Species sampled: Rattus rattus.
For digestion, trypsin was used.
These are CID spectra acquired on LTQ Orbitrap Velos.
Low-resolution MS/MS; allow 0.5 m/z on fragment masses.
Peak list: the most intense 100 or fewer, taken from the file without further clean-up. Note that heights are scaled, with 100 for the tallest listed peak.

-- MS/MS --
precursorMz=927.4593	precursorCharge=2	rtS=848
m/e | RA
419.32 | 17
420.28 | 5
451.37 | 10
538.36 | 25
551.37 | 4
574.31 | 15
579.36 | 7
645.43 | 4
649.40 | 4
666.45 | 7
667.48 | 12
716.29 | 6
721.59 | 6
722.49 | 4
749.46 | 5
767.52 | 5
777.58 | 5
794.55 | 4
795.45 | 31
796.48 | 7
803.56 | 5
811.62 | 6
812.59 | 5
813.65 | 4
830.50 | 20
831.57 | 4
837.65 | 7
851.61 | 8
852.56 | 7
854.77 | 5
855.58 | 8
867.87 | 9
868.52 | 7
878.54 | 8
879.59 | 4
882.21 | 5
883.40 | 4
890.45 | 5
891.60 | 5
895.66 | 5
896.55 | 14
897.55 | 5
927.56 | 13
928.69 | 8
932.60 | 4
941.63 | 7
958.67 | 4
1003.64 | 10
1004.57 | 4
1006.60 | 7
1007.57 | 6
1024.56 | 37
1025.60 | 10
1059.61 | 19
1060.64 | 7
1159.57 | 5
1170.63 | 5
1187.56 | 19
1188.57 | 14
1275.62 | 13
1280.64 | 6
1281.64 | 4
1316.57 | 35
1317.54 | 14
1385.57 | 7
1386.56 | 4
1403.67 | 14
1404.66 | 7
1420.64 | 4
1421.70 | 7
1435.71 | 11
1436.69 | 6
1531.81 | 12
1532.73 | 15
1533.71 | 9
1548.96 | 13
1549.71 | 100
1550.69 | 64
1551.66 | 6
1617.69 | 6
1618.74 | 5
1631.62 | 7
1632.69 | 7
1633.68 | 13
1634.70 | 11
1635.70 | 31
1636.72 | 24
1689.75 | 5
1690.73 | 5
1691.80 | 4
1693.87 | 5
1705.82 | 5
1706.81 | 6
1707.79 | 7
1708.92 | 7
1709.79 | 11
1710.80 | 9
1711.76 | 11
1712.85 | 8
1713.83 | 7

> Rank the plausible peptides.
(itraq8)-NC(cam)SETQYESK(itraq8)
ID confidence: very high

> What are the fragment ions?
1024.56 b6 | 1316.57 b8 | 795.45 b4 | 538.36 y2 | 830.50 y4 | 1059.61 y6 | 1187.56 b7 | 419.32 b1 | 896.55 b5 | 1317.54 b8 isotope | 1403.67 b9 | 1275.62 y8 | 667.48 y3 | 1435.71 y9 | 1025.60 b6 isotope | 451.37 y1 | 1060.64 y6 isotope | 579.36 b2 | 1385.57 b9-H2O | 796.48 b4 isotope | 666.45 b3 | 1404.66 b9 isotope | 1436.69 y9 isotope | 897.55 b5 isotope | 420.28 b1 isotope | 1159.57 a7 | 831.57 y4 isotope | 958.67 y5 | 551.37 a2

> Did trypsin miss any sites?
None were missed.